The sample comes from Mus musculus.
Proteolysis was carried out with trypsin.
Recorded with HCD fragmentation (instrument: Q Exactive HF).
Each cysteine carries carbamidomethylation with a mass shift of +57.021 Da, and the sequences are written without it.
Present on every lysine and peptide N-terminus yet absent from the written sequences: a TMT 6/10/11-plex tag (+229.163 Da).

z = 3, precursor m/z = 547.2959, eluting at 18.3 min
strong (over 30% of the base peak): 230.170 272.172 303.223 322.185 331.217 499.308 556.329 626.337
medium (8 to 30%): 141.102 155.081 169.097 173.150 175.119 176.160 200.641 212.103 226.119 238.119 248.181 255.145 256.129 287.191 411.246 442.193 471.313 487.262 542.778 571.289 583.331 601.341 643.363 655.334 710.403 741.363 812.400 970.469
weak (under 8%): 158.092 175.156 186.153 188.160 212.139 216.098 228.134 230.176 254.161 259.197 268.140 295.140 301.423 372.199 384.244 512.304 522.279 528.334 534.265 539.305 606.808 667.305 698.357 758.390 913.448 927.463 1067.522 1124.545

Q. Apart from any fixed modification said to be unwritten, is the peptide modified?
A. None to report.

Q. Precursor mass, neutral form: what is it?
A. 1638.866 Da, where the mass equals 3 times (m/z − 1.00728).

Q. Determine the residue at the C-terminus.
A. R = arginine.

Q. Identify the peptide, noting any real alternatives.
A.
1) TPAGPGTADSQRPR (0.99)

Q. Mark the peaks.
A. internal-PA-CO (141.102) | internal-GP (155.081) | y1-NH3 (158.092) | internal-PA (169.097) | y1 (175.119) | internal-GPG (212.103) | internal-SQ (216.098) | internal-PAG (226.119) | intact tag (230.170) | internal-PGT-H2O (238.119) | y2-H2O (254.161) | y2-NH3 (255.145) | internal-PGT (256.129) | y2 (272.172) | a1 (303.223) | y5 2+ (322.185) | b1 (331.217) | internal-SQR (372.199) | y3-NH3 (411.246) | internal-PGTAD (442.193) | a3 (471.313) | b3 (499.308) | a4 (528.334) | y10-NH3 2+ (534.265) | y4-NH3 (539.305) | y10 2+ (542.778) | b4 (556.329) | y11 2+ (571.289) | y12 2+ (606.808) | y5-NH3 (626.337) | y5 (643.363) | y13 2+ (655.334) | b6 (710.403) | y6-NH3 (741.363) | y6 (758.390) | y7-NH3 (812.400) | y8-NH3 (913.448) | y9-NH3 (970.469) | y10-NH3 (1067.522) | y11-NH3 (1124.545)

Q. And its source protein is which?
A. Protein TANC1 (Tanc1, Q0VGY8), residues 475 to 488.

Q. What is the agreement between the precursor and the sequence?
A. Taking 547.2953 as the calculated m/z, the error equals +1.1 ppm.